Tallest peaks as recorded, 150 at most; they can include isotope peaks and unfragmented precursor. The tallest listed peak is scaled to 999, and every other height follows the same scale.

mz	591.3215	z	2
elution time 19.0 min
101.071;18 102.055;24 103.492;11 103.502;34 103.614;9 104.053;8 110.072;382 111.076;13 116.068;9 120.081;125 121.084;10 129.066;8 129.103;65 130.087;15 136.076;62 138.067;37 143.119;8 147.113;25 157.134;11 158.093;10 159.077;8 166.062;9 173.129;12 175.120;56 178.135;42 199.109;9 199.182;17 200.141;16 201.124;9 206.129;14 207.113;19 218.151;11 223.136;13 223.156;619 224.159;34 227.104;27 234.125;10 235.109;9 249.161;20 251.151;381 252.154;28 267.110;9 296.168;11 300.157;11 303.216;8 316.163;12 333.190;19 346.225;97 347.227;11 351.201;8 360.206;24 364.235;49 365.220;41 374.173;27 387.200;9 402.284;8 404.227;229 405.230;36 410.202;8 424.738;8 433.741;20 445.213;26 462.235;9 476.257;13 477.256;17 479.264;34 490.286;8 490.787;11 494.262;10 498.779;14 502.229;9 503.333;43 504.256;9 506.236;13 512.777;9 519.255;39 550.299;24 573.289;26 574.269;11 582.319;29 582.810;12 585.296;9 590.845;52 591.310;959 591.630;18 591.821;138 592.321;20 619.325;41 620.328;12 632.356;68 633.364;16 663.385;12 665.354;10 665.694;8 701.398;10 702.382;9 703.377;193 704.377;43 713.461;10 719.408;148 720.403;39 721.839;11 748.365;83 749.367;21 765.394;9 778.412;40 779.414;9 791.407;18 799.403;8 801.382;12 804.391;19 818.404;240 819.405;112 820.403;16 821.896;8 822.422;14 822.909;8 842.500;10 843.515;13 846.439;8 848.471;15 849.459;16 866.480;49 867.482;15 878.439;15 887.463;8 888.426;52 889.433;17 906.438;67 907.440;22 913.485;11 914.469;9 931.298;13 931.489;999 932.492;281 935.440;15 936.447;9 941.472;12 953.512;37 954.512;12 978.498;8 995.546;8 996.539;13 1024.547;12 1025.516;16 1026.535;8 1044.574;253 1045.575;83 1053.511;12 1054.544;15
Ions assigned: 175.120 y(1) +R; 333.190 y(3) +GT; 404.227 y(4) +A; 519.255 y(5) +D; 703.377 y(7) +AL; 818.404 y(8) +D; 931.489 y(9) +I; 1044.574 y(10) +I; 251.151 b(2) +HI; 364.235 b(3) +I; 479.264 b(4) +D; 550.299 b(5) +A; 663.385 b(6) +L; 778.412 b(7) +D; 158.093 y(1)-NH3; 316.163 y(3)-NH3; 387.200 y(4)-NH3; 502.229 y(5)-NH3; 801.382 y(8)-NH3; 913.485 y(9)-H2O; 914.469 y(9)-NH3; 346.225 b(3)-H2O; 223.156 a(2); 582.319 parent-H2O++; 582.810 parent-NH3++; 101.071 int(AG-CO); 129.066 int(AG); 159.077 int(GT); 300.157 int(IDA); 110.072 immonium H; 111.076 immonium H iso1; 224.159 a(2) iso1; 252.154 b(2) iso1; 347.227 b(3)-H2O iso1; 405.230 y(4) iso1; 704.377 y(7) iso1; 779.414 b(7) iso1; 819.405 y(8) iso1; 820.403 y(8) iso2; 932.492 y(9) iso1; 1045.575 y(10) iso1
Matches:
1) HIIDALDAGTR | 0.99
Elemental formula: C50H84N16O17
Calculated monoisotopic mass: 1180.6200 Da
Precursor mass error: +7.1 ppm
Bonds covered: 9 of 10
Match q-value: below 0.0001
From protein: Lipoprotein, putative (DVU_0609, Q72EG9)
Position in protein: 103-113
Organism: Nitratidesulfovibrio vulgaris
Order not fixed by the main ion series: G9-T10

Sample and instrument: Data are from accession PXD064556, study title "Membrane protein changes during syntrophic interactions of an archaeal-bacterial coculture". The study's record names Nitratidesulfovibrio vulgaris str. Hildenborough and Methanococcus maripaludis S2. Conditions of this sample: material: whole cells; medium: CCMA medium, anaerobic, 37 °C; time: stationary phase. Digestion: trypsin. Fragmentation: HCD; instrument: Orbitrap Exploris 480.